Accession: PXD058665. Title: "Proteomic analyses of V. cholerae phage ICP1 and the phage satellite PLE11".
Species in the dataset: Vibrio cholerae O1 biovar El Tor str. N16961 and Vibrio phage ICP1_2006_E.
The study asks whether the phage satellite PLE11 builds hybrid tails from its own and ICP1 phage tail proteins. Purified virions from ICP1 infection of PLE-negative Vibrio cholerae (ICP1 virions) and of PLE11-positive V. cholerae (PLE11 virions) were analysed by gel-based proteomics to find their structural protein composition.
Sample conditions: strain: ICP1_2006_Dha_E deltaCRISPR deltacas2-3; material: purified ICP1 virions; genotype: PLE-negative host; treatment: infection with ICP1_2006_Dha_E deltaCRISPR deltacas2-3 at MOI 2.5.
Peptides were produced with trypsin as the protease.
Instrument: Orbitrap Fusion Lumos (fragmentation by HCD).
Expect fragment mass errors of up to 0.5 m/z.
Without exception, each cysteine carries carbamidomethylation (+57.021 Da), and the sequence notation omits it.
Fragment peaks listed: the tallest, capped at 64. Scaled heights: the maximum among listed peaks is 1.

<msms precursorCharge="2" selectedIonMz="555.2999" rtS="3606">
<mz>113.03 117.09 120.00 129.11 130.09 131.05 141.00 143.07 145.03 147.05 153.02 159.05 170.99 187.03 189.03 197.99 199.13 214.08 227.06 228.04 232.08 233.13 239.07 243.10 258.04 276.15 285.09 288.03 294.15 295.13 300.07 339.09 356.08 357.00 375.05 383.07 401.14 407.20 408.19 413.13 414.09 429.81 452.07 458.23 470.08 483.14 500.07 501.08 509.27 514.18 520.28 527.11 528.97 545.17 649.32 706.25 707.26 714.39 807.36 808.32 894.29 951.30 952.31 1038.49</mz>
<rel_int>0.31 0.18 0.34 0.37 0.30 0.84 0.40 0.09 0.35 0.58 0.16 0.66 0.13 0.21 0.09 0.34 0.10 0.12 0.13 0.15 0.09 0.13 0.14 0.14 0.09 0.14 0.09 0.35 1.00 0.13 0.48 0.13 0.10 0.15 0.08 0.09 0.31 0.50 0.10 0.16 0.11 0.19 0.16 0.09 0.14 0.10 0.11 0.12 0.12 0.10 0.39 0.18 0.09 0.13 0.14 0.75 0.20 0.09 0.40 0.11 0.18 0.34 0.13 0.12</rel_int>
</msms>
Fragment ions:
147.05 → y(1)
294.15 → y(2)
407.20 → y(3)
520.28 → y(4)
649.32 → y(5)
706.25 → y(6)
807.36 → y(7)
894.29 → y(8)
951.30 → y(9)
1038.49 → y(10)
159.05 → b(2)
129.11 → y(1)-H2O
276.15 → y(2)-H2O
141.00 → b(2)-H2O
197.99 → b(3)-H2O
285.09 → b(4)-H2O
131.05 → a(2)
120.00 → Imm-F
408.19 → y(3) isotope
707.26 → y(6) isotope
808.32 → y(7) isotope
952.31 → y(9) isotope
Sequences that fit:
- ASGSTGELLFK (99%)
Modifications: none; Elemental formula: C49H80N12O17; Error: +7.9 ppm; Matched intensity: 55%; Backbone bonds with an ion: 10 of 10; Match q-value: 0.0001; Protein: Putative baseplate component (ORF73, F1D195); Stretches of unproven order: none